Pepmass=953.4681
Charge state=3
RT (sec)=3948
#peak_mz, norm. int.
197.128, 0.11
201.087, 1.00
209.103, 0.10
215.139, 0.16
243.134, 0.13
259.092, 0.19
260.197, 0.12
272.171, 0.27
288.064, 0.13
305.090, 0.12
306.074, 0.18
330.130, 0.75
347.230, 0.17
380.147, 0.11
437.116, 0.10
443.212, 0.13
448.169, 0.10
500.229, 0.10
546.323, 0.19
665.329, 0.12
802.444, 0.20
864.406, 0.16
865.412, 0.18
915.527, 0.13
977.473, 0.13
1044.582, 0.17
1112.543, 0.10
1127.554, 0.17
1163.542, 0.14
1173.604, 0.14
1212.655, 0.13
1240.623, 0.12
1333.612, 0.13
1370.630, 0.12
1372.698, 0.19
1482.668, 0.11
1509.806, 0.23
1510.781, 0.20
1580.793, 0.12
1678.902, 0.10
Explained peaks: {"201.087": "b2", "330.130": "b3", "802.444": "y8", "259.092": "int EE", "1372.698": "y13", "546.323": "y5", "347.230": "y3", "1044.582": "y10", "215.139": "int EL-CO", "1173.604": "y11", "915.527": "y9", "443.212": "b4", "243.134": "int EL", "260.197": "y2", "1580.793": "y15", "380.147": "int YTD", "209.103": "int AH"}
Likeliest peptide: AEELYTDLQDVAHAQEELGAQAQSIK isolated at M+1
Estimated confidence: probable, 90%
Modifications: none; Theoretical neutral mass: 2856.3777 Da; Intensity explained: 55%; Backbone bonds with an ion: 12 of 25; Species: Leishmania mexicana

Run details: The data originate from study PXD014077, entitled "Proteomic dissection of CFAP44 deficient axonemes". The sample was sourced from Leishmania mexicana MHOM/GT/2001/U1103. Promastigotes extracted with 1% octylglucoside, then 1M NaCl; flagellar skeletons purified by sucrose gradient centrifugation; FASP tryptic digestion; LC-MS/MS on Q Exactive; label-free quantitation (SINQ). Conditions of this sample: strain: MHOM/GT/2001/U1103 Cas9 T7; material: flagellar skeletons (axonemes) of promastigotes; genotype: parental (Cas9 T7); extract: detergent- and salt-insoluble flagellar skeleton fraction. The protease here was trypsin. Fragment spectra were generated by HCD and measured on Q Exactive.